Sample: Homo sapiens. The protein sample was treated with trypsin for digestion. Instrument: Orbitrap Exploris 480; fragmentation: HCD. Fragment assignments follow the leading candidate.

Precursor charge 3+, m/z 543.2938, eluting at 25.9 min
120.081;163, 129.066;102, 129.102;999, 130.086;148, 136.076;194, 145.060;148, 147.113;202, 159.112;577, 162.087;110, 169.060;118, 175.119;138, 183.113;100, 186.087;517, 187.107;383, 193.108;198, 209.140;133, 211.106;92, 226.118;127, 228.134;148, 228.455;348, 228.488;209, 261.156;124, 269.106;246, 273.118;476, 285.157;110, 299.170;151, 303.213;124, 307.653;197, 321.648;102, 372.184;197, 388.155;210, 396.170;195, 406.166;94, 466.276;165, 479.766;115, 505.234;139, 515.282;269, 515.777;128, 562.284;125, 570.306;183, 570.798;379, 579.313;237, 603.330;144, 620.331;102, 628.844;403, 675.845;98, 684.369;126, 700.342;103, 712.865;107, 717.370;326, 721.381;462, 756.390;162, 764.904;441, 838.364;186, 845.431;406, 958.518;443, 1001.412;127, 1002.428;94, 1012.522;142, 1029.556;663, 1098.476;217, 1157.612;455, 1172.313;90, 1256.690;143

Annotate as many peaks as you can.
mz,ion
147.113,y1
303.213,y2
466.276,y3
603.330,y4
717.370,y5
845.431,y6
958.518,y7
479.766,y7++
1029.556,y8
515.282,y8++
1157.612,y9
579.313,y9++
1256.690,y10
628.844,y10++
721.381,y12++
764.904,y13++
187.107,b2
372.184,b4
129.102,y1-H2O
130.086,y1-NH3
700.342,y5-NH3
1012.522,y8-NH3
570.798,y9-NH3++
620.331,y10-NH3++
684.369,y11-NH3++
712.865,y12-NH3++
756.390,y13-NH3++
226.118,b3-H2O
159.112,a2
145.060,internal SG
186.087,internal GQ
228.134,internal QV
273.118,internal SGQ
285.157,internal GQV
299.170,internal VQA
136.076,imm(Y)

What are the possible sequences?
1. VSGQVQALQNHYRK (0.99)

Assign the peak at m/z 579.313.
The ion observed at m/z 579.313 is y9++. It represents the last 9 residues (QALQNHYRK), charge 2+.

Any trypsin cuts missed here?
Missed after R13; count 1.

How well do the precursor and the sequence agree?
The theoretical m/z is 543.2936, which gives an error of +0.3 ppm.

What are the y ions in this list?
y1, y2, y3, y4, y5, y6, y7, y8, y9, y10, y12 and y13.